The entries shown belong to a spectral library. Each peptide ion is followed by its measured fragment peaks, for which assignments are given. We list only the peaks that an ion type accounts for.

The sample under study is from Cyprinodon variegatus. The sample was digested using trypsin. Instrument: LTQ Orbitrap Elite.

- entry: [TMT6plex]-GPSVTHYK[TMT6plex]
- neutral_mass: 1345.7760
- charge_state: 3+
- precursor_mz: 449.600
Product m/z    I              ion
110.071        100            H immonium
136.076        5              Y immonium
230.170        55             cleaved tag
239.114        9              int TH
273.136        7              int HY-CO
287.192        17             b_1
301.130        7              int HY
376.276        50             y_1
384.244        4              b_2
443.282        31             a_3
453.266        13             b_3-H2O
471.277        71             b_3
539.339        96             y_2
542.350        41             a_4
570.344        48             b_4
643.397        14             a_5
653.380        11             b_5-H2O
671.392        33             b_5
676.398        34             y_3
777.444        8              y_4
Probability correct: 99%

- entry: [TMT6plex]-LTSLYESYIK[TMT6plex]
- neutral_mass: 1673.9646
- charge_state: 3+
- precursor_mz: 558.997
Product m/z    I              ion
136.076        100            Y immonium
230.170        28             cleaved tag
343.255        12             b_1
376.276        37             y_1
444.302        15             b_2
489.360        42             y_2
513.323        17             b_3-H2O
531.334        46             b_3
616.422        15             a_4
626.407        6              b_4-H2O
644.420        57             b_4
739.455        8              y_4
807.481        13             b_5
936.520        9              b_6
1005.543       9              b_7-H2O
1023.552       13             b_7
Probability correct: 99%